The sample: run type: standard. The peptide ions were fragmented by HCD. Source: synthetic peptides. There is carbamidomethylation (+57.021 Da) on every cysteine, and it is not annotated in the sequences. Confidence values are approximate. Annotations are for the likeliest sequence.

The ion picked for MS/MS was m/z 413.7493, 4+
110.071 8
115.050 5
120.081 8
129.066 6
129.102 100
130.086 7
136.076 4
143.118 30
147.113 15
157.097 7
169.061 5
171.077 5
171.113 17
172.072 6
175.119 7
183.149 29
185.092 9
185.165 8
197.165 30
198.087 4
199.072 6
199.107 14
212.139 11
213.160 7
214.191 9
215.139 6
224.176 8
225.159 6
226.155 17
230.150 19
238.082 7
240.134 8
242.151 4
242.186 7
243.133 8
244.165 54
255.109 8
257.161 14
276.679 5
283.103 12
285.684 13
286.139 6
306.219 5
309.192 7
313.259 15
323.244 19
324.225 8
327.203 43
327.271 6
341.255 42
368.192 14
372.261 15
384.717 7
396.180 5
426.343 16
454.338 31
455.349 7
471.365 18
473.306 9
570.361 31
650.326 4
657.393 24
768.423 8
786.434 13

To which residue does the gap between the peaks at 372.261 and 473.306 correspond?
The residue matching the gap of 101.045 is threonine (T), residue mass 101.048.

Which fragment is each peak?
147.11 y1 +K | 244.17 y2 +P | 372.26 y3 +K | 473.31 y4 +T | 570.36 y5 +P | 285.68 y5^2+ | 657.39 y6 +S | 786.43 y7 +E | 242.19 b2 +KI | 341.26 b3 +V | 454.34 b4 +L | 129.10 y1-H2O | 130.09 y1-NH3 | 226.16 y2-H2O | 276.68 y5-H2O^2+ | 768.42 y7-H2O | 384.72 y7-H2O^2+ | 224.18 b2-H2O | 225.16 b2-NH3 | 323.24 b3-H2O | 324.23 b3-NH3 | 214.19 a2 | 313.26 a3 | 426.34 a4 | 172.07 GGG internal | 286.14 SPT internal | 309.19 PTK-H2O internal | 327.20 PTK internal

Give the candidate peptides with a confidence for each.
KIVLQGGGLESPTKPK (near certain)

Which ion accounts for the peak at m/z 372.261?
The signal at m/z 372.261 corresponds to y3, namely the last 3 residues (KPK), charge 1+.

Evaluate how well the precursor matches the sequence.
Using the theoretical m/z of 413.7490, one obtains an error of +0.7 ppm.

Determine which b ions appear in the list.
b2, b3 and b4.